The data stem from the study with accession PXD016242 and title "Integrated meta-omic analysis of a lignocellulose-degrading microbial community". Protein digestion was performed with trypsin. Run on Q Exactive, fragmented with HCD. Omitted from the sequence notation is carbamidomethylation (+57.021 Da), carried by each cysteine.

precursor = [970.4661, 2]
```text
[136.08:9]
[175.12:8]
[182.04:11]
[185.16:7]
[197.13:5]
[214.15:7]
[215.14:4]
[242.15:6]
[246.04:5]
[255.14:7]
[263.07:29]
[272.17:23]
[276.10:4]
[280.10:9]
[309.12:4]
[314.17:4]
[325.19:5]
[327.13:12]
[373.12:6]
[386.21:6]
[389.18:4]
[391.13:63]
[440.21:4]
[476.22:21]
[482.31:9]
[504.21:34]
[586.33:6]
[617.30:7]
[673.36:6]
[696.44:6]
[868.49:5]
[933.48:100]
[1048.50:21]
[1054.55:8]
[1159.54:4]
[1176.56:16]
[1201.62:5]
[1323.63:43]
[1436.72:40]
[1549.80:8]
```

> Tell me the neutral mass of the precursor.
It is 1938.918 Da, since (m/z − 1.00728) × 2 gives that value.

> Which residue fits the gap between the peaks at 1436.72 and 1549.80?
Gap: 113.08 | Match: leucine or isoleucine (L/I) | Residue mass: 113.08

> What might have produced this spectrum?
DM[+15.9949]QIIFQDPYSSLNPR 99%

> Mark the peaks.
175.12  y_1
272.17  y_2
386.21  y_3
586.33  y_5
673.36  y_6
933.48  y_8
1048.50  y_9
1176.56  y_10
1323.63  y_11
1436.72  y_12
1549.80  y_13
263.07  b_2
391.13  b_3
504.21  b_4
617.30  b_5
255.14  y_2-NH3
1159.54  y_10-NH3
327.13  b_3-CH4SO
373.12  b_3-H2O
440.21  b_4-CH4SO
476.22  a_4
214.15  internal QI-CO
242.15  internal QI
276.10  internal M[+15.9949]Q
325.19  internal LNP
389.18  internal M[+15.9949]QI
136.08  Y immonium

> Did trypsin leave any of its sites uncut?
Missed cleavages: none.

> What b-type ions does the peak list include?
b2, b3, b4 and b5.

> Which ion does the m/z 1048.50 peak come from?
m/z 1048.50 is due to y_9, that is, the last 9 residues (DPYSSLNPR), charge 1+.

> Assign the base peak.
That peak, m/z 933.48, is y_8: the last 8 residues (PYSSLNPR), charge 1+.